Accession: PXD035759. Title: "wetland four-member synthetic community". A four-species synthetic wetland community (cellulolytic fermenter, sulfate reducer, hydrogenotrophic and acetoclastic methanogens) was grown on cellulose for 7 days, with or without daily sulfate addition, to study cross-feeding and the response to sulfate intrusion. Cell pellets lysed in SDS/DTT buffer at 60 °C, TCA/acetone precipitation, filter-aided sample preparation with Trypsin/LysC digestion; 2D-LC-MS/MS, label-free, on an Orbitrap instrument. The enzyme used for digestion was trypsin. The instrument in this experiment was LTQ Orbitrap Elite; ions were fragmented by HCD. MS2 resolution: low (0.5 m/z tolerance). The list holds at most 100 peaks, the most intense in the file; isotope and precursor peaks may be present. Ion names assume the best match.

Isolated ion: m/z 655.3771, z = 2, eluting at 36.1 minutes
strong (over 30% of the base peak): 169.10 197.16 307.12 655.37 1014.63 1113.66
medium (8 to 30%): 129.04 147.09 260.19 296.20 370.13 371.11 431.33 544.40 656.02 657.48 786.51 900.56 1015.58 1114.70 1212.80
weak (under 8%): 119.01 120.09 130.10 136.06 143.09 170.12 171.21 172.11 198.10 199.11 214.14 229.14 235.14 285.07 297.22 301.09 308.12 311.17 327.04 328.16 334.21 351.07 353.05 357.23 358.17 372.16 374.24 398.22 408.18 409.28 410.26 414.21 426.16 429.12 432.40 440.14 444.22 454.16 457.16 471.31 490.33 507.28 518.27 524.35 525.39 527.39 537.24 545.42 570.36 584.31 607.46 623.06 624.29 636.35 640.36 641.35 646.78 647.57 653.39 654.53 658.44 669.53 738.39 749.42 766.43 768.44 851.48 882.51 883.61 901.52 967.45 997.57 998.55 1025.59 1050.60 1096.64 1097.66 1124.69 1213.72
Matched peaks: 129.04 y1-H2O, 147.09 y1, 169.10 a2, 197.16 b2, 260.19 y2, 296.20 b3, 357.23 y3-NH3, 374.24 y3, 410.26 b4, 431.33 y4, 432.40 y4 M+1, 507.28 b5-NH3, 524.35 b5, 527.39 y5-NH3, 544.40 y5, 545.42 y5 M+1, 636.35 b6-NH3, 657.48 y6, 658.44 y6 M+1, 749.42 b7-NH3, 766.43 b7, 786.51 y7, 882.51 y8-H2O, 900.56 y8, 901.52 y8 M+1, 997.57 y9-NH3, 998.55 y9-NH3 M+1, 1014.63 y9, 1015.58 y9 M+1, 1050.60 b10, 1096.64 y10-NH3, 1097.66 y10-NH3 M+1, 1113.66 y10, 1114.70 y10 M+1, 1212.80 y11, 1213.72 y11 M+1
Match: PVVNNELLGNLK 99%
Modifications: none; Formula: C58H100N16O18; Calculated mass: 1308.7402 Da; Error: -0.4 ppm; Share of listed intensity explained: 56%; Bonds covered: 11 of 11; Observed mass: 1308.740 Da; Specificity: one end was not made by the enzyme; Order not shown by the fragments: none